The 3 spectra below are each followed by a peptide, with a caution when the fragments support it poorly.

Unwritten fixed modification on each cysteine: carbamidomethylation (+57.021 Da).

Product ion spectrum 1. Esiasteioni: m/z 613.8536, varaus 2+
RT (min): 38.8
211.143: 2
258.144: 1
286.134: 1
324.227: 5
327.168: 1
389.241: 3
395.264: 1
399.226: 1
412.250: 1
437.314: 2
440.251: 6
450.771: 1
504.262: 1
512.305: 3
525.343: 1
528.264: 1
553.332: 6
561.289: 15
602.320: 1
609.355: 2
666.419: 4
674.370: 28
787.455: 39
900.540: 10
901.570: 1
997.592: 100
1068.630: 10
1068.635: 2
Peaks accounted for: internal-PI (211.143), y2-H2O (258.144), internal-PII (324.227), b4 (327.168), y3 (389.241), internal-APII (395.264), internal-IIGD (399.226), internal-PIII (437.314), b5 (440.251), y8^2+ (450.771), y4 (504.262), a6 (525.343), b6 (553.332), y5 (561.289), b7 (666.419), y6 (674.370), y7 (787.455), y8 (900.540), y9 (997.592), y10 (1068.630)
Rank 1: TGAPIIIGDIEK
Conf.: 0.50
Not ruled out: TGAPILIGDIEK (0.50)
These differ only by I and L, which have the same mass.
Measured neutral mass: 1225.693 Da

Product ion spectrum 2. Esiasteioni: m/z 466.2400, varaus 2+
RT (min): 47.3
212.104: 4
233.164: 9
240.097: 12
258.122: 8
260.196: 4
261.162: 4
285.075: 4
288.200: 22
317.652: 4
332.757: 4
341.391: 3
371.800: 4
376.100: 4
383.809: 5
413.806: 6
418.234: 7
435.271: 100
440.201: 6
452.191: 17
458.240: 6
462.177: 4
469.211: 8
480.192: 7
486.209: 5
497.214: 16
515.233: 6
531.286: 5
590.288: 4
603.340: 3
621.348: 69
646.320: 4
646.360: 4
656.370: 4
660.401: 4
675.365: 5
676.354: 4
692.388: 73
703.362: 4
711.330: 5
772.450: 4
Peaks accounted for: a2 (212.104), b2 (240.097), internal-AW (258.122), y2 (288.200), y3 (435.271), b4-NH3 (480.192), b4 (497.214), y4-H2O (603.340), y4 (621.348), y5-NH3 (675.365), y5 (692.388)
Rank 1: (pyro)-QQAWFLR
Conf.: 0.98
Mods: cyclisation to pyroglutamate on the N-terminus; Elemental formula: C45H62N12O10; Cleavages seen: 4 of 6; Measured neutral mass: 930.465 Da

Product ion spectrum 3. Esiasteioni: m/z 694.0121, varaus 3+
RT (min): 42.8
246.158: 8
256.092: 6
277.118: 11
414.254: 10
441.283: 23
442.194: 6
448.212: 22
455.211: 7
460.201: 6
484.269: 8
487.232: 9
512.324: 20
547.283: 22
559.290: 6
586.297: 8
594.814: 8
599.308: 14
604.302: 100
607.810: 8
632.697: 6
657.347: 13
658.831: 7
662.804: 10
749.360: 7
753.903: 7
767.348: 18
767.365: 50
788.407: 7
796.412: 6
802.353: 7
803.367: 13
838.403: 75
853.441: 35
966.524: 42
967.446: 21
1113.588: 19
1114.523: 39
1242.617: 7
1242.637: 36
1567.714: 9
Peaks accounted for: y2 (246.158), internal-FE (277.118), b4 (441.283), y4 (448.212), internal-PEDI (455.211), b5 (512.324), y5 (547.283), y6-H2O (586.297), y6 (604.302), b12^2+ (657.347), y12-H2O^2+ (662.804), y7-H2O (749.360), y7 (767.365), y8 (838.403), b8 (853.441), b9 (966.524), y9 (967.446), b10 (1113.588), y10 (1114.523), b11 (1242.637)
Rank 1: KNVVAPEDIFEAYGVDSAR
Conf.: 0.99
Mods: none; Elemental formula: C92H142N24O31; Cleavages seen: 11 of 18; Measured neutral mass: 2079.014 Da

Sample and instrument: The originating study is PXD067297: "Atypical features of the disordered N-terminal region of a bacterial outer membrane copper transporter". Biological source: Caulobacter vibrioides NA1000. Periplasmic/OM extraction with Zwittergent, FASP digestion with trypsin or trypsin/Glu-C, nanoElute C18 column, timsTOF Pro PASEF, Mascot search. Experimental condition: strain: NA1000; medium: PYE. Proteolysis: trypsin. Measured on timsTOF Pro.